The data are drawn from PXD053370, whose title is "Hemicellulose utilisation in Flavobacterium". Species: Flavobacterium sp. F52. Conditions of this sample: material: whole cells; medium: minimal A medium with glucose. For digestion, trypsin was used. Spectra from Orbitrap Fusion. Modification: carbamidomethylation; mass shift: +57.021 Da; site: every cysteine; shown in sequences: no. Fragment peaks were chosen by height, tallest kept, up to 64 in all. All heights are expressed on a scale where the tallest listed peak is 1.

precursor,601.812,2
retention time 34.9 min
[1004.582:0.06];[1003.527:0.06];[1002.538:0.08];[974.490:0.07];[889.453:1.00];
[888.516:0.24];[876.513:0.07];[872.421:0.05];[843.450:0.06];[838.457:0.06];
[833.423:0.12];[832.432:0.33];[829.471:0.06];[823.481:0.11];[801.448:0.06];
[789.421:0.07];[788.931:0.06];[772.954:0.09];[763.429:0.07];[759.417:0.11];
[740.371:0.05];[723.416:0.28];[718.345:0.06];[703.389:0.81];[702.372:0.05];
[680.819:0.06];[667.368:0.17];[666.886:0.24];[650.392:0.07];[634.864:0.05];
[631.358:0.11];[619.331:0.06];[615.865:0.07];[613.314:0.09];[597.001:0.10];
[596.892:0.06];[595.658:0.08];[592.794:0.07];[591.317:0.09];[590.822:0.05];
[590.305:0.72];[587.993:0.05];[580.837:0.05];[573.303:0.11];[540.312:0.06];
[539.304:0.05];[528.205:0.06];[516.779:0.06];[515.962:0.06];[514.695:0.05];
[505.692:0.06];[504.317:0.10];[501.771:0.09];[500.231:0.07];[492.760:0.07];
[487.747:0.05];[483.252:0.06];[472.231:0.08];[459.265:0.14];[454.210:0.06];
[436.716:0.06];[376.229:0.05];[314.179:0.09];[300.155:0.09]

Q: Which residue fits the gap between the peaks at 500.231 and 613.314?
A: Subtraction gives 113.083, which matches the residue mass of leucine or isoleucine (L/I) (113.084).

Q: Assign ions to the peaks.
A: 300.155: internal LGE, 436.716: y8-NH3^2, 459.265: y4, 500.231: b5, 501.771: y9^2, 590.305: y5, 613.314: b6, 703.389: y6, 832.432: y7, 872.421: y8-NH3, 889.453: y8, 1002.538: y9

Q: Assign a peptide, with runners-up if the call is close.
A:
* EALGELMNVAR	99%

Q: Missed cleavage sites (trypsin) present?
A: Count: 0.

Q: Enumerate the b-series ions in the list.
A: b5 and b6.

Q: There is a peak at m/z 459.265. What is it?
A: Ion y4 is the peak at m/z 459.265: the last 4 residues (NVAR), charge 1+.